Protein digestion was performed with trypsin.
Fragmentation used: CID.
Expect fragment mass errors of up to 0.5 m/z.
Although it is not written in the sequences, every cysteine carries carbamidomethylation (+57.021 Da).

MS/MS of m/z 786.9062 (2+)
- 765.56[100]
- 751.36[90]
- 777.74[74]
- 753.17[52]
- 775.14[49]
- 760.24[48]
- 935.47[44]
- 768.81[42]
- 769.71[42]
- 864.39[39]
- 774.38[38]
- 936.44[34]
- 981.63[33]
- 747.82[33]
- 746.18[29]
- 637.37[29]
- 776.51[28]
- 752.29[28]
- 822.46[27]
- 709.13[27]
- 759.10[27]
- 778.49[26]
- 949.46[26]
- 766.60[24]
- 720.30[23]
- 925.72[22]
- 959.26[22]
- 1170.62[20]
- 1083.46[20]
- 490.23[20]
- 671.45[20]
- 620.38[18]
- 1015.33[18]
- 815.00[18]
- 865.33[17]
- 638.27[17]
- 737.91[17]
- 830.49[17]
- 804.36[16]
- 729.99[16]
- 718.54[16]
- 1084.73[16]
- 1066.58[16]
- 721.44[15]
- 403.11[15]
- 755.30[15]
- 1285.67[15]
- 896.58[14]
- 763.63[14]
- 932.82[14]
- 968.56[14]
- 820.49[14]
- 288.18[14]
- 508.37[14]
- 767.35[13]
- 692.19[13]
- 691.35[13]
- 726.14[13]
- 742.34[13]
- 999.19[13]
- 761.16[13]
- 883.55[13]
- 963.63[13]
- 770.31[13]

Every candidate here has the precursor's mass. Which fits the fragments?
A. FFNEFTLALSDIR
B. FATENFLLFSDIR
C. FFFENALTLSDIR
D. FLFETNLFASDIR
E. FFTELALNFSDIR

Choice E, FFTELALNFSDIR.

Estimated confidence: 99%
Peak assignments:
y2 288.18
y3 403.11
y4 490.23
b5-H2O 620.38
y5 637.37
b5 638.27
b6-H2O 691.35
y6 751.36
y6 M+1 752.29
p-H2O(2+) 777.74
b7-H2O 804.36
b7 822.46
y7 864.39
y7 M+1 865.33
y8 935.47
b9-NH3 1066.58
b9 1083.46
b10 1170.62
b11 1285.67